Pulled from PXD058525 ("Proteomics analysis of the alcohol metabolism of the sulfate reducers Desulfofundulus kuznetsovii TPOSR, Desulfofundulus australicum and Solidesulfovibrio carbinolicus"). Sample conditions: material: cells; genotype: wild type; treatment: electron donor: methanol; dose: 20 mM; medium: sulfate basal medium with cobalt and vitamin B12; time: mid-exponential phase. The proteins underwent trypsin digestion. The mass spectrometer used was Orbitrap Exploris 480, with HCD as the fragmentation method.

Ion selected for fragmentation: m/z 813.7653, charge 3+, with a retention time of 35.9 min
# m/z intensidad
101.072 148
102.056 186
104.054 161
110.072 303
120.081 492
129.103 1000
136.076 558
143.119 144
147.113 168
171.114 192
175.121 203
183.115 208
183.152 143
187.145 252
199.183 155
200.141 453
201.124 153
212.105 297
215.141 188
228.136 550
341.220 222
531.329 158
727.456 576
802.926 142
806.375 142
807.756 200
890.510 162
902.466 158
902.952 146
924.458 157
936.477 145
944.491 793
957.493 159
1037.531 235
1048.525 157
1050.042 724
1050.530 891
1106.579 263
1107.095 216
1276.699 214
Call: QVLPNPWDNVEEKYPVGSIVR
Confidence in the match: 0.90
Modifications: none | Precursor error: +6.0 ppm | Cleavages seen: 9 of 20 | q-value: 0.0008 | From protein: 4-hydroxy-3-methylbut-2-enyl diphosphate reductase (ispH, A0A1M6HHQ0) | Position in protein: 587-607 | Neutral mass: 2438.274 Da | Order taken from the database: Q1-V2, P4-N5, P6-W7, D8-V10, E11-K13, P15-V16, G17-V20
Peaks accounted for: 101.072 = a1, 102.056 = imm(E), 136.076 = imm(Y), 175.121 = y1, 183.115 = internal SI-H2O, 200.141 = a2, 201.124 = internal SI, 212.105 = internal PN, 228.136 = b2, 341.220 = b3, 531.329 = y5, 727.456 = y7, 802.926 = y14^2+, 807.756 = prec-H2O^3+, 890.510 = y8, 944.491 = y16^2+, 1050.042 = y18^2+, 1106.579 = y19^2+, 1276.699 = y11